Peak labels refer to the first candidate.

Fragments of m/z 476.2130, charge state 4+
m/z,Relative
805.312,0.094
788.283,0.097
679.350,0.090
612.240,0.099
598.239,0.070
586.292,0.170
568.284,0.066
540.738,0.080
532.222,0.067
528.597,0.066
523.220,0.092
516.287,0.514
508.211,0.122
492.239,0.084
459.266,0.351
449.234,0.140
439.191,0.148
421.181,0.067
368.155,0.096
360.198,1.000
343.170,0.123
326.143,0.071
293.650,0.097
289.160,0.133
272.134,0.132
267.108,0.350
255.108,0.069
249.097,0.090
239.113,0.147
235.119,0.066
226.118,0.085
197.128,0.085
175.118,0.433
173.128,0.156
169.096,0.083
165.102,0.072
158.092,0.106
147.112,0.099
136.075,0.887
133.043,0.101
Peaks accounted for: 133.043: imm(C(cam)), 136.075: imm(Y), 158.092: y1-NH3, 175.118: y1, 239.113: a2, 249.097: b2-H2O, 267.108: b2, 272.134: y2-NH3, 289.160: y2, 343.170: y3-NH3, 360.198: y3, 368.155: b3, 421.181: b4-H2O, 439.191: b4, 459.266: y4, 508.211: b5-H2O, 516.287: y5, 523.220: b9-H2O²⁺, 532.222: b9²⁺, 612.240: b10²⁺, 679.350: y6, 788.283: b7
Candidates:
  HETASM[Oxidation]DKFC[Carbamidomethyl]YGVANR - 0.99
Molecular formula: C79H120N24O27S2; Monoisotopic mass: 1900.8196 Da; Mass error: +1.7 ppm; Matched intensity: 76%; Bond coverage: 11 of 15; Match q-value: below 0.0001; Order not fixed by the main ion series: H1-E2, S5-D7, K8-F9

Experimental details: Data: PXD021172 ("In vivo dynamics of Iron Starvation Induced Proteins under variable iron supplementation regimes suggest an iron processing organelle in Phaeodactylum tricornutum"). Species of origin: Phaeodactylum tricornutum. Experimental condition: material: cells. The proteins had been digested by trypsin. Source instrument: Q Exactive Plus.